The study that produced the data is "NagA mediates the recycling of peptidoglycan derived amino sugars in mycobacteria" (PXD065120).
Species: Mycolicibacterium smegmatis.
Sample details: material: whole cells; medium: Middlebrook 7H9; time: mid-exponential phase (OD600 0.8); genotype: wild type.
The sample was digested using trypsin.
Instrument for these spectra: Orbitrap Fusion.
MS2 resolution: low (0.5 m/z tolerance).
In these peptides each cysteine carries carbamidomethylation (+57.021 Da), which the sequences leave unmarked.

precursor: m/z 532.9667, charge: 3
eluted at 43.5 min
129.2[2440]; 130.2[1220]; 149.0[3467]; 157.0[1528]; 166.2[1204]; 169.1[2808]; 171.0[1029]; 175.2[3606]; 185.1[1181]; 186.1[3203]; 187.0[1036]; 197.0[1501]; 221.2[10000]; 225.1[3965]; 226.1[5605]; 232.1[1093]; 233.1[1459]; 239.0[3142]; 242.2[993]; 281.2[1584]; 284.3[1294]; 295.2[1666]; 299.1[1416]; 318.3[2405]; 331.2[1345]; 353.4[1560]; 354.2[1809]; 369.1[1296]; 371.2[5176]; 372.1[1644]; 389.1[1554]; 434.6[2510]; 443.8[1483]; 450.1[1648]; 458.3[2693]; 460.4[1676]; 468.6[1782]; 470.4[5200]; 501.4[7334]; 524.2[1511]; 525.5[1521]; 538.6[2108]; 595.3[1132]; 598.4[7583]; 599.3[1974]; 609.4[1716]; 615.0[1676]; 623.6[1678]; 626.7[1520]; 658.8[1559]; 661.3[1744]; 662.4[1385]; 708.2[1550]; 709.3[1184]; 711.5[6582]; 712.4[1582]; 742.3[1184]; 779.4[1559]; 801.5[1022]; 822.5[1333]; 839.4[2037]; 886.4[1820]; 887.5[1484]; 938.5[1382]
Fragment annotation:
175.2,y1
371.2,y3
470.4,y4
598.4,y5
711.5,y6
186.1,b2
661.3,b7
331.2,b7(2+)
886.4,b9
443.8,b9(2+)
354.2,y3-17
169.1,b2-17
372.1,y3 iso1
599.3,y5 iso1
712.4,y6 iso1
Ranking:
1. GKSPYGAPQLQVPVR	0.99
Mods: none
Molecular formula: C72H117N21O20
Calculated monoisotopic mass: 1595.8784 Da
Precursor mass error: -0.1 ppm
Share of listed intensity explained: 32%
Backbone bonds with an ion: 7 of 14
Order taken from the database: G1-K2, S3-A7, P8-Q9, P13-V14